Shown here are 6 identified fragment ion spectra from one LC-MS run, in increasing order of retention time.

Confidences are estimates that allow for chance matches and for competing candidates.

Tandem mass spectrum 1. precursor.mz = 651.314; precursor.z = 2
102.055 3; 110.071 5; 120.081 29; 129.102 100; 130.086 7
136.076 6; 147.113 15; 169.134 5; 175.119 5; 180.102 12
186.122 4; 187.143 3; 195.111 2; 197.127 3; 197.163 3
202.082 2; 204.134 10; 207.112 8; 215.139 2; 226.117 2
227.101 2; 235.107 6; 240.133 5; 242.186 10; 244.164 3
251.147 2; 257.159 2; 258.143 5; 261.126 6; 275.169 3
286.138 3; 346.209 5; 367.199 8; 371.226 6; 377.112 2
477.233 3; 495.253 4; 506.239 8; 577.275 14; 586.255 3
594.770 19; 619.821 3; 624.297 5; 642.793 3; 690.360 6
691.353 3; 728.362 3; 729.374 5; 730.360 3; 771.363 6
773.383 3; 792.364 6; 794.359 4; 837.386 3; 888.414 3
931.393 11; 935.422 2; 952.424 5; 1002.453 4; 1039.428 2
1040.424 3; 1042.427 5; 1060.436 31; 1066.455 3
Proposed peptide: LKEC(+57.02)FEQYGK, probability 99%
Cleavages seen: 9 of 9
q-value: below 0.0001
Observed mass: 1300.613 Da
Peak identities: 147.11 -> y1, 204.13 -> y2, 367.20 -> y3, 495.25 -> y4, 624.30 -> y5, 771.36 -> y6, 931.39 -> y7, 1060.44 -> y8, 594.77 -> y9^2, 242.19 -> b2, 371.23 -> b3, 935.42 -> b7, 129.10 -> y1-H2O, 130.09 -> y1-NH3, 186.12 -> y2-H2O, 1042.43 -> y8-H2O, 586.26 -> y9-NH3^2, 642.79 -> prec-NH3^2, 102.06 -> imm E, 120.08 -> imm F, 136.08 -> imm Y
Apparently also in the isolation window: FSNDM(+15.99)IAC(+57.02)AQK [z=2] - 235.11 -> b2, 275.17 -> y2, 346.21 -> y3, 506.24 -> y4, 577.28 -> y5, 690.36 -> y6, 952.42 -> y8, 1066.46 -> y9

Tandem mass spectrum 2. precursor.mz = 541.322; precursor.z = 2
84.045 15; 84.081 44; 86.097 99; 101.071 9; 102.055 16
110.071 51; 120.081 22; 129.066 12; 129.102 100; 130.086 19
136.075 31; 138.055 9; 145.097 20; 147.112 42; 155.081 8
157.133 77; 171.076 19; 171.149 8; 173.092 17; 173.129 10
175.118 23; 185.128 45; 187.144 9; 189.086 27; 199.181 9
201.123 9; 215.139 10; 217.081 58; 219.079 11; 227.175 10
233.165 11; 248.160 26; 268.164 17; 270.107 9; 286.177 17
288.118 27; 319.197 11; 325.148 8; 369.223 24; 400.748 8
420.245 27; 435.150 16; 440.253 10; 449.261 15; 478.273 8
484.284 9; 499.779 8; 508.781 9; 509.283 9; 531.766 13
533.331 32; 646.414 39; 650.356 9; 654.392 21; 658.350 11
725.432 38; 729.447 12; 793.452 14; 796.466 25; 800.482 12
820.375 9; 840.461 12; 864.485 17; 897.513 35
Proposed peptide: ALTAAGLHVTK, probability 99%
Cleavages seen: 7 of 10
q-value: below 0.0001
Protein match: RRM domain-containing protein (A0A7M7G434)
Location: 187-197
Observed mass: 1080.629 Da
Peak identities: 147.11 -> y1, 248.16 -> y2, 484.28 -> y4, 654.39 -> y6, 725.43 -> y7, 796.47 -> y8, 897.51 -> y9, 449.26 -> y9^2, 185.13 -> b2, 286.18 -> b3, 129.10 -> y1-H2O, 130.09 -> y1-NH3, 440.25 -> y9-H2O^2, 268.16 -> b3-H2O, 157.13 -> a2, 84.08 -> imm K-NH3, 86.10 -> imm L/I, 110.07 -> imm H
Apparently also in the isolation window: TDAM(+15.99)IITATK [z=2] - 217.08 -> b2, 288.12 -> b3, 319.20 -> y3, 420.25 -> y4, 435.15 -> b4, 533.33 -> y5, 646.41 -> y6, 793.45 -> y7, 864.49 -> y8

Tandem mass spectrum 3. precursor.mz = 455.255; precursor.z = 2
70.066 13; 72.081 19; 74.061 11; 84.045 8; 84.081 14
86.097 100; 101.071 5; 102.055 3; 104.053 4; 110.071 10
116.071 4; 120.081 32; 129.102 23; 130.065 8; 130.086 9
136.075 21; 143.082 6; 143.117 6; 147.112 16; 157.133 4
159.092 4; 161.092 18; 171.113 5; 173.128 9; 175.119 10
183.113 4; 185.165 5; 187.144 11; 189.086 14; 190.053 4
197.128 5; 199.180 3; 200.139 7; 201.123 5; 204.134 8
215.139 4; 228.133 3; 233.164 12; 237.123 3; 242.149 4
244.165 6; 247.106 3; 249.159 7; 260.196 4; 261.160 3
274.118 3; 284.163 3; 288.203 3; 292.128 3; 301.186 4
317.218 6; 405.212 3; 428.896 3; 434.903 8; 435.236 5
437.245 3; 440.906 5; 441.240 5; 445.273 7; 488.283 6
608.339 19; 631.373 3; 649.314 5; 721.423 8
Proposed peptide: TSIGSFLGK, probability 99%
Cleavages seen: 5 of 8
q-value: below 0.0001
Protein match: Nuclear pore complex protein Nup133 (A0A7M7G4Z3)
Location: 4-12
Observed mass: 908.495 Da
Peak identities: 147.11 -> y1, 204.13 -> y2, 317.22 -> y3, 608.34 -> y6, 721.42 -> y7, 189.09 -> b2, 129.10 -> y1-H2O, 130.09 -> y1-NH3, 284.16 -> b3-H2O, 74.06 -> a1, 161.09 -> a2, 143.12 -> int IG-CO, 171.11 -> int IG, 173.13 -> int SI-CO, 183.11 -> int SI-H2O, 201.12 -> int SI, 233.16 -> int FL-CO, 261.16 -> int FL, 274.12 -> int GSF-H2O, 292.13 -> int GSF, 405.21 -> int IGSF, 84.08 -> imm K-NH3, 86.10 -> imm L/I, 120.08 -> imm F

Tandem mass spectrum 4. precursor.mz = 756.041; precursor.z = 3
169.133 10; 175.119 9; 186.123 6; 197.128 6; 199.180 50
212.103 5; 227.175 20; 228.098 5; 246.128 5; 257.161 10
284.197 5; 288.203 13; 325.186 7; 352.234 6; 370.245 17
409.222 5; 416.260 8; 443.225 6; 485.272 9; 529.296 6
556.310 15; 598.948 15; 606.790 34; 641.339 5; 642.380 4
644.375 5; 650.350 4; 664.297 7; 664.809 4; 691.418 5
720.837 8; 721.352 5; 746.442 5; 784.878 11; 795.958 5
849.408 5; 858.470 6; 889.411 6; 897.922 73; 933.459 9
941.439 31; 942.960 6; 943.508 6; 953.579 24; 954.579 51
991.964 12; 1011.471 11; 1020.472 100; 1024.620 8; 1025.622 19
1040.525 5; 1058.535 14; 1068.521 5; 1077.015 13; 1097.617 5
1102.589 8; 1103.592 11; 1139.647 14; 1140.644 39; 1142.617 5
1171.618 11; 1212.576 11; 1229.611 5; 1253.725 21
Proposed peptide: ILGTSPEQIDGAENRFEFSR, probability 99%
Cleavages seen: 10 of 19
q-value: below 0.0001
Observed mass: 2265.101 Da
Peak identities: 175.12 -> y1, 409.22 -> y3, 1212.58 -> y10, 606.79 -> y10^2, 664.30 -> y11^2, 784.88 -> y13^2, 897.92 -> y15^2, 941.44 -> y16^2, 991.96 -> y17^2, 1020.47 -> y18^2, 1077.02 -> y19^2, 227.18 -> b2, 284.20 -> b3, 889.41 -> y15-NH3^2, 1011.47 -> y18-H2O^2, 199.18 -> a2

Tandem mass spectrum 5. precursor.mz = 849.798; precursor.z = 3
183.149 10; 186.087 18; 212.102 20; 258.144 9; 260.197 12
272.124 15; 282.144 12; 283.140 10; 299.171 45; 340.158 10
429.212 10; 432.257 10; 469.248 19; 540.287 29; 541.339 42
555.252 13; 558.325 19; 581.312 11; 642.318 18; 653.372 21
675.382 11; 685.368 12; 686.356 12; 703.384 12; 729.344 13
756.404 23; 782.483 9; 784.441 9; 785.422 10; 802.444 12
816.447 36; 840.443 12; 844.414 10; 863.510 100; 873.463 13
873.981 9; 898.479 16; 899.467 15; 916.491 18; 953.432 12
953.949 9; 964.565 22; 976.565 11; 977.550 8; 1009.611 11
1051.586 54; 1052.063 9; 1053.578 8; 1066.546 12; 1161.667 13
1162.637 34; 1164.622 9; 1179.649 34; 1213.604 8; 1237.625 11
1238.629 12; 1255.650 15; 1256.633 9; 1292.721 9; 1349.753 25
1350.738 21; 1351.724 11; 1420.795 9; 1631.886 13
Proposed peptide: QGLFSGIVNPNAGIQSTPIIAGHQK, probability 99%
Cleavages seen: 15 of 24
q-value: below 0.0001
Protein match: Apolipophorins (100120378, A0A7M7G5E8)
Location: 197-221
Observed mass: 2546.372 Da
Peak identities: 469.25 -> y4, 540.29 -> y5, 653.37 -> y6, 863.51 -> y8, 432.26 -> y8^2, 964.57 -> y9, 1051.59 -> y10, 1179.65 -> y11, 1292.72 -> y12, 1349.75 -> y13, 675.38 -> y13^2, 1420.80 -> y14, 1631.89 -> y16, 816.45 -> y16^2, 873.46 -> y17^2, 186.09 -> b2, 299.17 -> b3, 703.38 -> b7, 802.44 -> b8, 916.49 -> b9, 1255.65 -> b13, 258.14 -> y2-NH3, 1162.64 -> y11-NH3, 581.31 -> y11-H2O^2, 282.14 -> b3-NH3, 429.21 -> b4-NH3, 685.37 -> b7-H2O, 686.36 -> b7-NH3, 784.44 -> b8-H2O, 785.42 -> b8-NH3, 898.48 -> b9-H2O, 899.47 -> b9-NH3, 1237.63 -> b13-H2O, 1238.63 -> b13-NH3, 1350.74 -> b14-H2O, 212.10 -> int NP, 283.14 -> int PNA

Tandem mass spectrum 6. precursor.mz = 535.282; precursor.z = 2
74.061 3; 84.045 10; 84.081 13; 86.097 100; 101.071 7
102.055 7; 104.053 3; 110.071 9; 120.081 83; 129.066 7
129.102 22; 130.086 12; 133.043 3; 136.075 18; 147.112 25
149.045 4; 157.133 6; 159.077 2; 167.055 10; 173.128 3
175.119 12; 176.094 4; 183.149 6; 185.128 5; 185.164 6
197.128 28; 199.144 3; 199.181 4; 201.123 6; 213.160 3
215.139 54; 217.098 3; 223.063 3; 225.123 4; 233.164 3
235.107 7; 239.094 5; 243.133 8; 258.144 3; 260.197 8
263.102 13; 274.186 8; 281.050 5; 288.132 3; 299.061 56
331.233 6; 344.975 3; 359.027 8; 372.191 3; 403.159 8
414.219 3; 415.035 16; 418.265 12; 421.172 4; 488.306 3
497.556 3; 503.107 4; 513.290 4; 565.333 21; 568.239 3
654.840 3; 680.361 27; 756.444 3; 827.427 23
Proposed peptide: EIFDFSAIK, probability 99%
Cleavages seen: 7 of 8
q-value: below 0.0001
Protein match: phosphoglucomutase (alpha-D-glucose-1,6-bisphosphate-dependent) (100124235, A0A7M7LMW8)
Location: 199-207
Observed mass: 1068.549 Da
Peak identities: 147.11 -> y1, 260.20 -> y2, 331.23 -> y3, 418.27 -> y4, 565.33 -> y5, 680.36 -> y6, 827.43 -> y7, 414.22 -> y7^2, 243.13 -> b2, 129.10 -> y1-H2O, 130.09 -> y1-NH3, 201.12 -> y4-NH3^2, 225.12 -> b2-H2O, 372.19 -> b3-H2O, 102.06 -> a1, 215.14 -> a2, 157.13 -> int AI-CO, 159.08 -> int SA, 185.13 -> int AI, 217.10 -> int FS-H2O, 235.11 -> int FS, 263.10 -> int FD, 421.17 -> int DFSA, 84.05 -> imm E-H2O, 84.08 -> imm K-NH3, 86.10 -> imm L/I, 120.08 -> imm F

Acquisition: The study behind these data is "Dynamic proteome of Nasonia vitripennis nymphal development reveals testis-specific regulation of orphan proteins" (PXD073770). Sample origin: Nasonia vitripennis. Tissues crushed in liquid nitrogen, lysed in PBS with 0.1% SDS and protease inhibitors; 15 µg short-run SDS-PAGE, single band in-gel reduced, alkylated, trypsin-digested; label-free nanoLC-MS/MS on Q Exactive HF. The protein sample was treated with trypsin for digestion. Instrument | Q Exactive HF.